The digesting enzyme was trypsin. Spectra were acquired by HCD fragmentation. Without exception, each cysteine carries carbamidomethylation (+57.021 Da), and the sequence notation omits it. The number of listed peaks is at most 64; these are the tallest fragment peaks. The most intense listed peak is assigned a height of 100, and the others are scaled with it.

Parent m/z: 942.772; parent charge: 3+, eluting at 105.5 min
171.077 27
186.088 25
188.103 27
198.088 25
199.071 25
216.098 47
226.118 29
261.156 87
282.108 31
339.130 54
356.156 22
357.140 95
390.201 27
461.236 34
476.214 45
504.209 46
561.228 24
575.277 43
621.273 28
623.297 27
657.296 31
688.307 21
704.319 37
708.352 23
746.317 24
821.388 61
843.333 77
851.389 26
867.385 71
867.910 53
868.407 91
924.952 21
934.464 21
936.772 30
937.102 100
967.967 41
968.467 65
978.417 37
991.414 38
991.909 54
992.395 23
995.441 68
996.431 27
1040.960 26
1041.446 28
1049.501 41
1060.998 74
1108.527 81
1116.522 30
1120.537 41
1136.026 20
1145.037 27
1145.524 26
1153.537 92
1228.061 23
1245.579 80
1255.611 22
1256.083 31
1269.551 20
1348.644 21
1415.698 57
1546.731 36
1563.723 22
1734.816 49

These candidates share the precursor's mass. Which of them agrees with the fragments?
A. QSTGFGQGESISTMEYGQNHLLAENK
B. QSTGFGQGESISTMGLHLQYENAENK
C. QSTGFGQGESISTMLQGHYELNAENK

Choice B, QSTGFGQGESISTMGLHLQYENAENK. b and y ions matched to peaks: 12 for A, 19 for B and 13 for C.

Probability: 0.99
Interpreted peaks: 186.09 = internal GQ | 188.10 = a2 | 198.09 = b2-H2O | 199.07 = b2-NH3 | 216.10 = b2 | 261.16 = y2 | 356.16 = b4-H2O | 357.14 = b4-NH3 | 390.20 = y3 | 461.24 = y4 | 504.21 = b5-NH3 | 561.23 = b6-NH3 | 575.28 = y5 | 623.30 = y10(2+) | 688.31 = b7-H2O | 704.32 = y6 | 708.35 = y12(2+) | 746.32 = b8-NH3 | 851.39 = b17-NH3(2+) | 867.39 = y7 | 867.91 = y15(2+) | 868.41 = y15(2+) 13C | 936.77 = precursor-H2O(3+) | 937.10 = precursor-NH3(3+) | 967.97 = y17(2+) | 968.47 = y17(2+) 13C | 978.42 = y8-NH3 | 995.44 = y8 | 1061.00 = y19(2+) | 1108.53 = y9 | 1116.52 = y20-NH3(2+) | 1145.04 = y21-NH3(2+) | 1153.54 = y21(2+) | 1245.58 = y10 | 1415.70 = y12 | 1546.73 = y13 | 1563.72 = b16-H2O | 1734.82 = y15